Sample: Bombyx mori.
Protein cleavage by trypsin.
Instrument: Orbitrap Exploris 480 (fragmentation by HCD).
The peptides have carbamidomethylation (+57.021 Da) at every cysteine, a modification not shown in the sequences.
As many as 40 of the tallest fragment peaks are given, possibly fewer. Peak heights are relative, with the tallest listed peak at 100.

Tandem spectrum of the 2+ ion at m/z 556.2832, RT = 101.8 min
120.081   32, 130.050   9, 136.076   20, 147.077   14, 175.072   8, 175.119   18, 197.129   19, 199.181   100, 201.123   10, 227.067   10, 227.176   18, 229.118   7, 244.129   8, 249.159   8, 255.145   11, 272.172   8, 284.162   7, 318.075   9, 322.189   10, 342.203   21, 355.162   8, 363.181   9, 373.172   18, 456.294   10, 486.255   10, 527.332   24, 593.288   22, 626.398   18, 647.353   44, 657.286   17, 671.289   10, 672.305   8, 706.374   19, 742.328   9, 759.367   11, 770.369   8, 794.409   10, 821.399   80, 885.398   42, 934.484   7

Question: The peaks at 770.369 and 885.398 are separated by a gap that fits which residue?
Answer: They sit 115.029 apart, and that matches aspartate (D) (residue mass 115.027).

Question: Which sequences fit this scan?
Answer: LIDIFM(ox)GMR
Reliability: very likely, 85%
Alternative assignments: none

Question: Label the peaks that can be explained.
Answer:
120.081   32 [immonium F], 130.050   9 [none], 136.076   20 [none], 147.077   14 [none], 175.072   8 [none], 175.119   18 [y1], 197.129   19 [none], 199.181   100 [a2], 201.123   10 [none], 227.067   10 [none], 227.176   18 [b2], 229.118   7 [none], 244.129   8 [none], 249.159   8 [none], 255.145   11 [none], 272.172   8 [none], 284.162   7 [none], 318.075   9 [none], 322.189   10 [none], 342.203   21 [b3], 355.162   8 [none], 363.181   9 [y3], 373.172   18 [none], 456.294   10 [none], 486.255   10 [none], 527.332   24 [none], 593.288   22 [y5-CH4SO], 626.398   18 [none], 647.353   44 [none], 657.286   17 [y5], 671.289   10 [none], 672.305   8 [none], 706.374   19 [y6-CH4SO], 742.328   9 [none], 759.367   11 [none], 770.369   8 [y6], 794.409   10 [none], 821.399   80 [y7-CH4SO], 885.398   42 [y7], 934.484   7 [y8-CH4SO]

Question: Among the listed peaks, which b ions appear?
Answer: b2 and b3.

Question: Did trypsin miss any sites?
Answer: Zero missed sites.

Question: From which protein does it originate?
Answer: Phenoloxidase subunit 1 (Q27451), residues 96 to 104; the same sequence is also encoded elsewhere (other genes: 3).